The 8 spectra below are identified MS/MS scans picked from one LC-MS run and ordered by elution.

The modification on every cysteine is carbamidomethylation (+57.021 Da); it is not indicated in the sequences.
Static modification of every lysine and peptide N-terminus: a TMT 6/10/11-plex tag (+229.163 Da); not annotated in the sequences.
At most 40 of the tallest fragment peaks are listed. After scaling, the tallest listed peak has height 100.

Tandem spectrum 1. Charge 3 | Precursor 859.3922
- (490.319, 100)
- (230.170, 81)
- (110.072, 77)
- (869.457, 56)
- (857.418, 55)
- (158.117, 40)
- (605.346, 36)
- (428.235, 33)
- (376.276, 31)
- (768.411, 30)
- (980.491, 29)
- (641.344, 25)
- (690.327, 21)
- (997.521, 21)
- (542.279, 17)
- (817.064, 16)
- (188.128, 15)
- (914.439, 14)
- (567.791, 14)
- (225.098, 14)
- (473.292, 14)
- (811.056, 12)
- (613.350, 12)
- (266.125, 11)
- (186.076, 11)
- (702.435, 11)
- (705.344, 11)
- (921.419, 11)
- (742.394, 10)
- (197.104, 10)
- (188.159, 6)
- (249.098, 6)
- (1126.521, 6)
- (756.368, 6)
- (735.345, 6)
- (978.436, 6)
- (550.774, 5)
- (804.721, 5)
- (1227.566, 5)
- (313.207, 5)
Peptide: M[Oxidation]DNVTDGM[Oxidation]ETSHQTYDNK
Conf.: 0.99
Close rivals: nothing close
Calculated mass: 2575.1572 Da | Bonds covered: 10 of 17 | Order not shown by the fragments: M1-V4, T5-D6, M8-S11
Annotated peaks: 110.072 imm. H, 197.104 internal SH-CO, 225.098 internal SH, 230.170 whole tag, 266.125 internal HQ, 376.276 y1, 428.235 b2-CH4SO, 473.292 y2-NH3, 490.319 y2, 542.279 b3-CH4SO, 567.791 y7(2+), 605.346 y3, 641.344 b4-CH4SO, 705.344 b4, 742.394 b5-CH4SO, 768.411 y4, 857.418 b6-CH4SO, 869.457 y5, 914.439 b7-CH4SO, 921.419 b6, 978.436 b7, 980.491 y6-NH3, 997.521 y6

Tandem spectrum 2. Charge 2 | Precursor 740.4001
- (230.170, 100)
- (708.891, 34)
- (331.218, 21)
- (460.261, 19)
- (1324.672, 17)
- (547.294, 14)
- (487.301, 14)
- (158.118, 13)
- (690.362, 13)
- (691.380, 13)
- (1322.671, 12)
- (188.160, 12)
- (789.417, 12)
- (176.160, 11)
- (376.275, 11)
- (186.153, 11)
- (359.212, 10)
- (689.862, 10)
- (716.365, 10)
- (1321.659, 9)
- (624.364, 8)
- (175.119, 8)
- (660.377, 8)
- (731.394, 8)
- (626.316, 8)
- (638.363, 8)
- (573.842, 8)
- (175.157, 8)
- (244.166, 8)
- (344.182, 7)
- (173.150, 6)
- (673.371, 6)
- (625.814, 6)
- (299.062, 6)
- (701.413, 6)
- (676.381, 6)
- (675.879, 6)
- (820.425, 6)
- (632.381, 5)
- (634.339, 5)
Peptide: TESIEKEGE
Conf.: 0.99
Close rivals: nothing close
Calculated mass: 1478.7870 Da | Bonds covered: 7 of 8 | Order not shown by the fragments: G8-E9
Annotated peaks: 230.170 whole tag, 331.218 b1, 460.261 b2, 547.294 b3, 573.842 b6(2+), 632.381 a4, 638.363 b7(2+), 660.377 b4, 673.371 y4-H2O, 691.380 y4, 731.394 precursor-H2O(2+), 789.417 b5, 820.425 y5

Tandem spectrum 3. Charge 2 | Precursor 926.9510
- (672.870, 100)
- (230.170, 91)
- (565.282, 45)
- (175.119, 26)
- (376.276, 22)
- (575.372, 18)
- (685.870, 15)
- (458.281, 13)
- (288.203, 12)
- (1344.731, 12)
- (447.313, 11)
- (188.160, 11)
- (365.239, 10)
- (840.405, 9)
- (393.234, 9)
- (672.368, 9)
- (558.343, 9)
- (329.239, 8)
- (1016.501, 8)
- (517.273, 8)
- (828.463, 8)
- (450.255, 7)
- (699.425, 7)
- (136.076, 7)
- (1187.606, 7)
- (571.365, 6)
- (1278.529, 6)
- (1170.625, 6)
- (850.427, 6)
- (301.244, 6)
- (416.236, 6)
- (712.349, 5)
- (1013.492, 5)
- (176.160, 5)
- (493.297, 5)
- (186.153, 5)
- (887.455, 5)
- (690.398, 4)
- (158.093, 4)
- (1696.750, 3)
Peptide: YGDFQYCDQAK
Conf.: 0.99
Close rivals: nothing close
Calculated mass: 1851.8867 Da | Bonds covered: 10 of 10 | Order not shown by the fragments: none
Annotated peaks: 136.076 imm. Y, 230.170 whole tag, 365.239 a1, 376.276 y1, 393.234 b1, 447.313 y2, 450.255 b2, 558.343 y3-NH3, 565.282 b3, 575.372 y3, 690.398 y4, 712.349 b4, 840.405 b5, 850.427 y5, 1013.492 y6, 1278.529 b8

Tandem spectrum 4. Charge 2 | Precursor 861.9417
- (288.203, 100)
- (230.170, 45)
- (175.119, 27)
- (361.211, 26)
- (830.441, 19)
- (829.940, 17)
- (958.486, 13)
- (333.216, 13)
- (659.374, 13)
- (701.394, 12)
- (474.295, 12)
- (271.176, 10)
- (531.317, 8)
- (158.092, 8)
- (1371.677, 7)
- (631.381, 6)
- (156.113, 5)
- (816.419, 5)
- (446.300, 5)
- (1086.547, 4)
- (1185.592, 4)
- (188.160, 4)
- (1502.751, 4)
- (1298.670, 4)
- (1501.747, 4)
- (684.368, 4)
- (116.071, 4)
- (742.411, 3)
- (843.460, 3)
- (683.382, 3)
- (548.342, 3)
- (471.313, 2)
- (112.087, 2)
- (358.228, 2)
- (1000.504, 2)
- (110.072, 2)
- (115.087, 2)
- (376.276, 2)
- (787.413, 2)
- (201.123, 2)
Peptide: MLGQM[Oxidation]TDQVADLR
Conf.: 0.99
Close rivals: nothing close
Calculated mass: 1721.8643 Da | Bonds covered: 8 of 12 | Order not shown by the fragments: M5-T6, Q8-D11
Annotated peaks: 112.087 imm. R-NH3, 158.092 y1-NH3, 175.119 y1, 230.170 whole tag, 271.176 y2-NH3, 288.203 y2, 333.216 a1, 361.211 b1, 446.300 a2, 474.295 b2, 531.317 b3, 631.381 a4, 659.374 b4, 683.382 y6-H2O, 684.368 y6-NH3, 701.394 y6, 742.411 b5-CH4SO, 816.419 y7, 829.940 precursor-CH4SO(2+), 830.441 precursor-CH4SO(2+) M+1, 843.460 b6-CH4SO, 958.486 b7-CH4SO, 1000.504 y9-CH4SO, 1086.547 b8-CH4SO, 1185.592 y11-CH4SO, 1298.670 y12-CH4SO, 1371.677 b11-CH4SO

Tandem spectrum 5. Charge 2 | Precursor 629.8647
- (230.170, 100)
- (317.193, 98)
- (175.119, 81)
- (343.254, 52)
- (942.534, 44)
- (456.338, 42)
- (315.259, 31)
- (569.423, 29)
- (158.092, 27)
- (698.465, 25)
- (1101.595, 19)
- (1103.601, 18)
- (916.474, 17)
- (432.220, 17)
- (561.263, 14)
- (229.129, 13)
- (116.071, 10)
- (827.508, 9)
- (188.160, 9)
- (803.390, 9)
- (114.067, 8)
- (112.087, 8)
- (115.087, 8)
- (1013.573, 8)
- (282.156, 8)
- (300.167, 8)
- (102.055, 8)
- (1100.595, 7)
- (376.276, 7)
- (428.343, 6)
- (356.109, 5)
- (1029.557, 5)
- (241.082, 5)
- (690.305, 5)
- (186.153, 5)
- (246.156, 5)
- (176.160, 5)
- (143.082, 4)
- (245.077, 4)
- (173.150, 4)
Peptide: LLLEEDAAR
Conf.: 0.99
Close rivals: nothing close
Calculated mass: 1257.7132 Da | Bonds covered: 8 of 8 | Order not shown by the fragments: none
Annotated peaks: 102.055 imm. E, 112.087 imm. R-NH3, 115.087 internal AA-CO, 143.082 internal AA, 158.092 y1-NH3, 175.119 y1, 229.129 y2-NH3, 230.170 whole tag, 245.077 internal ED, 246.156 y2, 300.167 y3-NH3, 315.259 a1, 317.193 y3, 343.254 b1, 428.343 a2, 432.220 y4, 456.338 b2, 561.263 y5, 569.423 b3, 690.305 y6, 698.465 b4, 803.390 y7, 827.508 b5, 916.474 y8, 942.534 b6, 1013.573 b7

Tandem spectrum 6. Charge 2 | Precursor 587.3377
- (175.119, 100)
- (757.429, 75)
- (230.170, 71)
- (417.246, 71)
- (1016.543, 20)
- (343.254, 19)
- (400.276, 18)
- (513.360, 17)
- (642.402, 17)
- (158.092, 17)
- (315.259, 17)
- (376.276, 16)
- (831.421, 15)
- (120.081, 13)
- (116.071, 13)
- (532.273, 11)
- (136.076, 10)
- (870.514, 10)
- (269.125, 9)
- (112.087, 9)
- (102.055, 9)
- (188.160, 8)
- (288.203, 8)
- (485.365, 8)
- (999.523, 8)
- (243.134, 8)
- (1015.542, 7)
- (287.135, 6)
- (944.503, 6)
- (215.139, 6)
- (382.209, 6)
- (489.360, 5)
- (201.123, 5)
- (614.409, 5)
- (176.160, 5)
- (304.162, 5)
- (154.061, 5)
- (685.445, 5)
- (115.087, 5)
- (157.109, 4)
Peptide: LGLEDLER
Conf.: 0.99
Close rivals: nothing close
Calculated mass: 1172.6604 Da | Bonds covered: 7 of 7 | Order not shown by the fragments: none
Annotated peaks: 102.055 imm. E, 112.087 imm. R-NH3, 157.109 y1-H2O, 158.092 y1-NH3, 175.119 y1, 215.139 internal LE-CO, 230.170 whole tag, 243.134 internal LE, 287.135 y2-NH3, 304.162 y2, 315.259 a1, 343.254 b1, 400.276 b2, 417.246 y3, 485.365 a3, 513.360 b3, 532.273 y4, 614.409 a4, 642.402 b4, 757.429 b5, 831.421 y7, 870.514 b6

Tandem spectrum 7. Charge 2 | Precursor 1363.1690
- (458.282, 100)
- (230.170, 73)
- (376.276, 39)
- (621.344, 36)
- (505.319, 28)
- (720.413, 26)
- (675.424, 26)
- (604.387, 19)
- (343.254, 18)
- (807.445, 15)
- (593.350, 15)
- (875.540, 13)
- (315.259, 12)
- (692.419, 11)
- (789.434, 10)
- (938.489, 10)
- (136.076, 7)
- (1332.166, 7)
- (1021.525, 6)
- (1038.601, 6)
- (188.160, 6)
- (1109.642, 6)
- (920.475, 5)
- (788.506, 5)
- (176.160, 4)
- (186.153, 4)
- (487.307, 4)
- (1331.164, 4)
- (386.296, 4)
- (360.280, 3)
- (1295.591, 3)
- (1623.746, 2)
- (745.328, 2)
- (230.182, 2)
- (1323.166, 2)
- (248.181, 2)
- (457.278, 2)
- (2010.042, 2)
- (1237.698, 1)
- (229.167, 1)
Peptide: LDYVSMM[Oxidation]CNEQAYSIAVEK
Conf.: 0.99
Close rivals: nothing close
Calculated mass: 2724.3215 Da | Bonds covered: 15 of 18 | Order not shown by the fragments: M7-E10
Annotated peaks: 136.076 imm. Y, 230.170 whole tag, 315.259 a1, 343.254 b1, 376.276 y1, 458.282 b2, 487.307 y2-H2O, 505.319 y2, 593.350 a3, 604.387 y3, 621.344 b3, 675.424 y4, 692.419 a4, 720.413 b4, 788.506 y5, 789.434 b5-H2O, 807.445 b5, 875.540 y6, 920.475 b6-H2O, 938.489 b6, 1021.525 b7-CH4SO, 1038.601 y7, 1109.642 y8, 1237.698 y9, 1295.591 b9-CH4SO, 1331.164 precursor-CH4SO(2+)

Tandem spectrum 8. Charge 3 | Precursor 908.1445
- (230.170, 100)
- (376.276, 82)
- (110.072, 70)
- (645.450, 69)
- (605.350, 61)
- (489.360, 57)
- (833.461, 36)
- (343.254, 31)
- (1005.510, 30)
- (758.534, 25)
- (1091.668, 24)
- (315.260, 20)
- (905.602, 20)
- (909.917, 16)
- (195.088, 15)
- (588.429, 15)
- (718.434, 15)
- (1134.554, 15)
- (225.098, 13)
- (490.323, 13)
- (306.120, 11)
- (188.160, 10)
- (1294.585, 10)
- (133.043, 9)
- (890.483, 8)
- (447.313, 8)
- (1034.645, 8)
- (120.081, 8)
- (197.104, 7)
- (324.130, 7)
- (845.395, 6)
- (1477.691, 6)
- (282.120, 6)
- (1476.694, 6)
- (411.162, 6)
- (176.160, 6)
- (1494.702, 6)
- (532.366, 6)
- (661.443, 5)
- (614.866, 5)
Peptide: IFDLDGDECLSHGEFLGVLK
Conf.: 0.99
Close rivals: nothing close
Calculated mass: 2721.4089 Da | Bonds covered: 18 of 19 | Order not shown by the fragments: L10-S11
Annotated peaks: 110.072 imm. H, 120.081 imm. F, 133.043 imm. C(cam), 195.088 internal HG, 197.104 internal SH-CO, 225.098 internal SH, 230.170 whole tag, 282.120 internal SHG, 306.120 internal HGE-H2O, 315.260 a1, 324.130 internal HGE, 343.254 b1, 376.276 y1, 411.162 internal SHGE, 489.360 y2, 490.323 b2, 588.429 y3, 605.350 b3, 614.866 y9(2+), 645.450 y4, 718.434 b4, 758.534 y5, 833.461 b5, 890.483 b6, 905.602 y6, 1005.510 b7, 1034.645 y7, 1091.668 y8, 1134.554 b8, 1294.585 b9, 1476.694 b11-H2O, 1477.691 b11-H2O M+1, 1494.702 b11

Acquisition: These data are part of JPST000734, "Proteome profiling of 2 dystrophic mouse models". Species sampled: Mus musculus. Experimental condition: strain: C57BL/6 background; material: tibialis anterior muscle; health: mixed: healthy and Duchenne muscular dystrophy models; time: 16 weeks of age; multiplexed genotypes: wild type, mdx, mdx52 (3 mice each); fraction: IEF fraction 25. Proteolysis: trypsin. Acquisition details: instrument Q Exactive, fragmentation HCD.